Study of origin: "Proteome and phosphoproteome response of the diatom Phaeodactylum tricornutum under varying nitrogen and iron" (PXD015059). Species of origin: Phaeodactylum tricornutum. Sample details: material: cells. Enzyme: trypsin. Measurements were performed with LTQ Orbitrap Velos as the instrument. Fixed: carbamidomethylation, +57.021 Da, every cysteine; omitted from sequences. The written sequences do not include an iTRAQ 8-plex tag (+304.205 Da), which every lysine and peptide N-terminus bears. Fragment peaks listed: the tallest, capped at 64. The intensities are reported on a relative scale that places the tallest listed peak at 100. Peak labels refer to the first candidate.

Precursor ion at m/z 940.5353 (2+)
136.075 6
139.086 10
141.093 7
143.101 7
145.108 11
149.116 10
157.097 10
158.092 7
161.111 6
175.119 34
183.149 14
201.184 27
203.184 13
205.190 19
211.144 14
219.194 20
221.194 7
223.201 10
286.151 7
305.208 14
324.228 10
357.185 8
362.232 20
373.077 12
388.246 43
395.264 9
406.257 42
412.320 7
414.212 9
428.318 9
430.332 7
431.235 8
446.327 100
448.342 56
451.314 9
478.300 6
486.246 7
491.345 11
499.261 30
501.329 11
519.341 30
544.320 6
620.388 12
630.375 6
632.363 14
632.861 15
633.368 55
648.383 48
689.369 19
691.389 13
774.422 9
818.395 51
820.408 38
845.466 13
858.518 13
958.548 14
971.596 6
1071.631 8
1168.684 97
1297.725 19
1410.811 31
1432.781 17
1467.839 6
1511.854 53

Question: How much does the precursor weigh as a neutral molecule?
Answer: 1879.056 Da, which is the difference m/z − 1.00728 multiplied by 2.

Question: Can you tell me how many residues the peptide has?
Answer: 13 residues.

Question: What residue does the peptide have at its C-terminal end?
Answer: Arginine, i.e. R.

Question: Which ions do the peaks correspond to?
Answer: 175.119: y1 +R; 431.235: y3 +QQ; 544.320: y4 +I; 691.389: y5 +F; 406.257: b1 +T; 519.341: b2 +L; 648.383: b3 +E; 858.518: b5 +PI; 971.596: b6 +L; 158.092: y1-NH3; 286.151: y2-NH3; 414.212: y3-NH3; 774.422: y6-CH4SO; 1071.631: y9-CH4SO; 1168.684: y10-CH4SO; 1297.725: y11-CH4SO; 1410.811: y12-CH4SO; 501.329: b2-H2O; 630.375: b3-H2O; 491.345: a2; 620.388: a3; 324.228: internal PIL; 395.264: internal PILA; 689.369: internal PILAM(ox)F; 305.208: intact tag

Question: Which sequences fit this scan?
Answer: TLEPILAM(ox)FIQQR
Assignment confidence: 99%